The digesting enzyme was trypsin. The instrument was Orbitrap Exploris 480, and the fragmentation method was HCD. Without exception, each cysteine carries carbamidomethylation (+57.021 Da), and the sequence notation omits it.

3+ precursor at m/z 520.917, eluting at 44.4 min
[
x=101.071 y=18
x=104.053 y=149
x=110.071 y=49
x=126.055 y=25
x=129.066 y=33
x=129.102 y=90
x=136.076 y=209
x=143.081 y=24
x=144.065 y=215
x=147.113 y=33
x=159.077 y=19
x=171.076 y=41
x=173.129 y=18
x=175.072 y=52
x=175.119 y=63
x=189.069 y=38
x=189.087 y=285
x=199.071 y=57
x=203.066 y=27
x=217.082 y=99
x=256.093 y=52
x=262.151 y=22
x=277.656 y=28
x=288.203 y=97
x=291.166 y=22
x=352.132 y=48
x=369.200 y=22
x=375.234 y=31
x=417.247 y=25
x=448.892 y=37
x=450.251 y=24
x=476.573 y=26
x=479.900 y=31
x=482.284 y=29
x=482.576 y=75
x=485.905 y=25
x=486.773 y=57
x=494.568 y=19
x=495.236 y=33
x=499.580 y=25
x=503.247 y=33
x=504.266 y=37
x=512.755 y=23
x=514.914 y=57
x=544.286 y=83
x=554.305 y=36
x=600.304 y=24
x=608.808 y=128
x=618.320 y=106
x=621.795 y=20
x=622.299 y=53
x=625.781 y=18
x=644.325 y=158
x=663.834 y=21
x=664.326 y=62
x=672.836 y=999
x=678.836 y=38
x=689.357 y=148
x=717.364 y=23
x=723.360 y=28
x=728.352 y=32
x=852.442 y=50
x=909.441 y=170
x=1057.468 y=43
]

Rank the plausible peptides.
DTGAEDRVYHELR
P(correct): 99%

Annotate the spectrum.
175.119 y1, 288.203 y2, 417.247 y3, 554.305 y4, 277.656 y4^2+, 717.364 y5, 486.773 y7^2+, 544.286 y8^2+, 608.808 y9^2+, 644.325 y10^2+, 672.836 y11^2+, 448.892 y11^3+, 723.360 y12^2+, 482.576 y12^3+, 217.082 b2, 663.834 y11-H2O^2+, 664.326 y11-NH3^2+, 199.071 b2-H2O, 256.093 b3-H2O, 189.087 a2, 514.914 precursor-H2O^3+, 101.071 int(GA-CO), 129.066 int(GA), 159.077 int(TG), 110.071 imm. H, 136.076 imm. Y